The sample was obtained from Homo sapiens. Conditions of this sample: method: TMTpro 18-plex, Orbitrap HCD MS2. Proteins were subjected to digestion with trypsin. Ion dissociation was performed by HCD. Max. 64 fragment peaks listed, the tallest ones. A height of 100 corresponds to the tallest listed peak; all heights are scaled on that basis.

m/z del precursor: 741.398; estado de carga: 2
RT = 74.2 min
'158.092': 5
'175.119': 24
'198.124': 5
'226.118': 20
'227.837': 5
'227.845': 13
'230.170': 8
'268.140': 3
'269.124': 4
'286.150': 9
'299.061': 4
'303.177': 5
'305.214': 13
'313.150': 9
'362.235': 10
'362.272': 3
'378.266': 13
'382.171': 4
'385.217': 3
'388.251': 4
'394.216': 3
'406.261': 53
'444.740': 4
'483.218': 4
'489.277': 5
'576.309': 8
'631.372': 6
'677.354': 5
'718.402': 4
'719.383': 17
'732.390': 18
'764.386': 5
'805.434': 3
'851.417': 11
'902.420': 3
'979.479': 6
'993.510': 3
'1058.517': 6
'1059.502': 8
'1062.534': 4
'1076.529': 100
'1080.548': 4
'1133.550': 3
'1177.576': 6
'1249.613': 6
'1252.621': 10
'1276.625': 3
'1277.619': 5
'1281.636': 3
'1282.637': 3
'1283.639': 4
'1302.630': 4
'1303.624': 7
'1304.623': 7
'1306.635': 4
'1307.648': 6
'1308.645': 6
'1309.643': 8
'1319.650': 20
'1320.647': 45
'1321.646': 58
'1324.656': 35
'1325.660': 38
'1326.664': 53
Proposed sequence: [TMTpro]-TPQSSTSSVQR (prob. 99%)
Mods: a TMTpro tag on the N-terminus | Calculated mass: 1480.7806 Da | Matched intensity: 42% | Bonds covered: 10 of 10 | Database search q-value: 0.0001 | Taxon: Homo sapiens
Labelled peaks:
158.092	y1-NH3
175.119	y1
286.150	y2-NH3
303.177	y2
305.214	cleaved tag
313.150	internal PQS
378.266	a1
385.217	y3-NH3
406.261	b1
489.277	y4
576.309	y5
631.372	b3
677.354	y6
718.402	b4
732.390	prec-H2O^2
764.386	y7
805.434	b5
851.417	y8
979.479	y9
993.510	b7
1058.517	y10-H2O
1059.502	y10-NH3
1062.534	b8-H2O
1076.529	y10
1080.548	b8